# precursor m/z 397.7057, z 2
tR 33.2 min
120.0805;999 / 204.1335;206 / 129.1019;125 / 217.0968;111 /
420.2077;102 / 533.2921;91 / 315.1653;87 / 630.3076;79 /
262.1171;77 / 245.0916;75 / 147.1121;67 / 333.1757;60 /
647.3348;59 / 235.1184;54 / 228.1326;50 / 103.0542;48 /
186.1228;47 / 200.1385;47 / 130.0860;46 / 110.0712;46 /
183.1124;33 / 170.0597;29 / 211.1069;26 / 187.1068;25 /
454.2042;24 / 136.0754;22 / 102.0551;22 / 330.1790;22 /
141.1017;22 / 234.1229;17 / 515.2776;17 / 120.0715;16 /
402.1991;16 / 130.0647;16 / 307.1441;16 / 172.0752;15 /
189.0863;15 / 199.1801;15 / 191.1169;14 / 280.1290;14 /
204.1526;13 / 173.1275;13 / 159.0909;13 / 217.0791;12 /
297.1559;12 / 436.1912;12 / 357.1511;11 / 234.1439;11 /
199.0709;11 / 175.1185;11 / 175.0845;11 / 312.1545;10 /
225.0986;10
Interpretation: FNLSEGK [99%]
PTMs: none | Elemental formula: C35H55N9O12 | Error: -0.2 ppm | Share of listed intensity explained: 78% | Bond coverage: 6 of 6 | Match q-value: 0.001
Identified fragments: y1 (147.1121) | y2 (204.1335) | y3 (333.1757) | y4 (420.2077) | y5 (533.2921) | y6 (647.3348) | b2 (262.1171) | y1-H2O (129.1019) | y1-NH3 (130.0860) | y2-H2O (186.1228) | y2-NH3 (187.1068) | y3-H2O (315.1653) | y4-H2O (402.1991) | y5-H2O (515.2776) | y6-NH3 (630.3076) | b2-NH3 (245.0916) | a2 (234.1229) | internal SE-CO (189.0863) | internal SE-H2O (199.0709) | internal NL-CO (200.1385) | internal SE (217.0791) | internal NL (228.1326) | E immonium (102.0551) | F immonium (120.0805)

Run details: Cleavage enzyme: trypsin. Acquired on Q Exactive with HCD.